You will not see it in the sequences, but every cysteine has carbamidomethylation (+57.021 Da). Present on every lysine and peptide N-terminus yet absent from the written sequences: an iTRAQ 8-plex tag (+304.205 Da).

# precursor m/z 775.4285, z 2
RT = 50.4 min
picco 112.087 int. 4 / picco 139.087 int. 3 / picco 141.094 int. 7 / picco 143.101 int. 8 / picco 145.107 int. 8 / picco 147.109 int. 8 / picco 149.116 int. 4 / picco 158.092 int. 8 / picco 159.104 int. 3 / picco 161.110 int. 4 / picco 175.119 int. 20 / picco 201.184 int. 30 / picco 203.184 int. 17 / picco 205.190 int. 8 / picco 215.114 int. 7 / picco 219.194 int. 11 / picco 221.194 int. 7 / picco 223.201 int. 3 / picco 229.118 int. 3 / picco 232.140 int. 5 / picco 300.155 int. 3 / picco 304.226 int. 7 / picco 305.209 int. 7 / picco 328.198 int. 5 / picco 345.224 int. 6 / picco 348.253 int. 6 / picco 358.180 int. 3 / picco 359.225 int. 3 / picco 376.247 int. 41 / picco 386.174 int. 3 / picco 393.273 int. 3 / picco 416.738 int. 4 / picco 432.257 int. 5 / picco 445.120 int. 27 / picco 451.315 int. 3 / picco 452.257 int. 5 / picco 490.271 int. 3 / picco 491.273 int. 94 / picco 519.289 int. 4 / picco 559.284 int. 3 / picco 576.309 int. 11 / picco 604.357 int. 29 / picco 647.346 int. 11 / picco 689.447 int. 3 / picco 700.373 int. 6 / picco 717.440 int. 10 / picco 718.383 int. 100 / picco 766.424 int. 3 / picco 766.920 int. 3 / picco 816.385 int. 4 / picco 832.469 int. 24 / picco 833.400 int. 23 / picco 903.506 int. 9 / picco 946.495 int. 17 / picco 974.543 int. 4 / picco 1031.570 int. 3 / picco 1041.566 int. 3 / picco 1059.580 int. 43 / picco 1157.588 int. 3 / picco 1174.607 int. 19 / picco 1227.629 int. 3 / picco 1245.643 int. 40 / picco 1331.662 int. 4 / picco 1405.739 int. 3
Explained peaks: 175.119 = y1+ +R, 232.140 = y2+ +G, 345.224 = y3+ +L, 432.257 = y4+ +S, 519.289 = y5+ +S, 576.309 = y6+ +G, 647.346 = y7+ +A, 718.383 = y8+ +A, 833.400 = y9+ +D, 946.495 = y10+ +I, 1059.580 = y11+ +L, 1174.607 = y12+ +D, 376.247 = b1+ +A, 491.273 = b2+ +D, 604.357 = b3+ +L, 717.440 = b4+ +I, 832.469 = b5+ +D, 903.506 = b6+ +A, 974.543 = b7+ +A, 1031.570 = b8+ +G, 158.092 = y1-NH3+, 215.114 = y2-NH3+, 328.198 = y3-NH3+, 559.284 = y6-NH3+, 700.373 = y8-H2O+, 816.385 = y9-NH3+, 1041.566 = y11-H2O+, 1157.588 = y12-NH3+, 348.253 = a1+, 689.447 = a4+, 766.424 = precursor-H2O++, 766.920 = precursor-NH3++, 229.118 = internal DL, 300.155 = internal IDA, 112.087 = immonium R-NH3, 305.209 = whole tag
Candidate sequences: {"ADLIDAAGSSLGR": "99%"}
Mods: only the fixed ones
Chemical formula: C58[13C]7H112N19[15N]O23
Calculated monoisotopic mass: 1548.8414 Da
Precursor mass error: +0.6 ppm
Share of listed intensity explained: 70%
Bond coverage: 12 of 12
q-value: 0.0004
From protein: HECT domain E3 ubiquitin protein ligase 4 (Hectd4, A0A8I5ZZM0)
Protein positions: 665-677
Observed mass: 1548.842 Da

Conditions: Organism: Rattus rattus. Sample conditions: material: INS-1E insulinoma cells; strain: INS-1E. Enzyme used for proteolysis: trypsin. Instrument: LTQ Orbitrap Velos; fragmentation: HCD.